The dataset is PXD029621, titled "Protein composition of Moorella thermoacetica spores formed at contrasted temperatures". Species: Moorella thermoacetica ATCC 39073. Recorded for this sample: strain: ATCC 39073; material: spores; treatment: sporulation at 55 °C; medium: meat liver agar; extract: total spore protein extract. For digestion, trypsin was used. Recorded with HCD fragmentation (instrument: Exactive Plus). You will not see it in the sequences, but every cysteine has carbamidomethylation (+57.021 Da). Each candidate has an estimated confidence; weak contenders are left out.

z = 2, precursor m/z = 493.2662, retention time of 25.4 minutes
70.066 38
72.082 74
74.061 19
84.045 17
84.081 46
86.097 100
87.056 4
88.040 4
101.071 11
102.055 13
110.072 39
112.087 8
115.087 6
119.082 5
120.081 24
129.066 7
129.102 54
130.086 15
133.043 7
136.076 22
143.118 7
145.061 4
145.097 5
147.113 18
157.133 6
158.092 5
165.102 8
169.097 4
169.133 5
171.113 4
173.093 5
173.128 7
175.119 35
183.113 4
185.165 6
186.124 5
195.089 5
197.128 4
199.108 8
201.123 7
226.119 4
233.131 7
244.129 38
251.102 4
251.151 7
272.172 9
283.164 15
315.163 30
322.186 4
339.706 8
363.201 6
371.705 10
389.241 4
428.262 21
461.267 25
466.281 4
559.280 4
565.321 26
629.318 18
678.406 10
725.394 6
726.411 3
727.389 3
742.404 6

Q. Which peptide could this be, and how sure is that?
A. {"SGVLHGLM[Oxidation]R": "very high"}

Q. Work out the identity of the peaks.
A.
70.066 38 ?
72.082 74 imm(V)
74.061 19 ?
84.045 17 ?
84.081 46 ?
86.097 100 imm(L/I)
87.056 4 ?
88.040 4 ?
101.071 11 ?
102.055 13 ?
110.072 39 imm(H)
112.087 8 imm(R-NH3)
115.087 6 ?
119.082 5 ?
120.081 24 ?
129.066 7 ?
129.102 54 ?
130.086 15 ?
133.043 7 ?
136.076 22 ?
143.118 7 ?
145.061 4 b2
145.097 5 ?
147.113 18 ?
157.133 6 ?
158.092 5 y1-NH3
165.102 8 ?
169.097 4 ?
169.133 5 ?
171.113 4 ?
173.093 5 ?
173.128 7 ?
175.119 35 y1
183.113 4 ?
185.165 6 ?
186.124 5 ?
195.089 5 ?
197.128 4 ?
199.108 8 ?
201.123 7 ?
226.119 4 b3-H2O
233.131 7 ?
244.129 38 b3
251.102 4 ?
251.151 7 ?
272.172 9 ?
283.164 15 y5-CH4SO 2+
315.163 30 y5 2+
322.186 4 ?
339.706 8 y6-CH4SO 2+
363.201 6 ?
371.705 10 y6 2+
389.241 4 ?
428.262 21 y4-CH4SO
461.267 25 precursor-CH4SO 2+
466.281 4 ?
559.280 4 ?
565.321 26 y5-CH4SO
629.318 18 y5
678.406 10 y6-CH4SO
725.394 6 ?
726.411 3 ?
727.389 3 ?
742.404 6 y6

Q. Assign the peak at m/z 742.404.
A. m/z 742.404 represents y6, namely the last 6 residues (LHGLMR), charge 1+.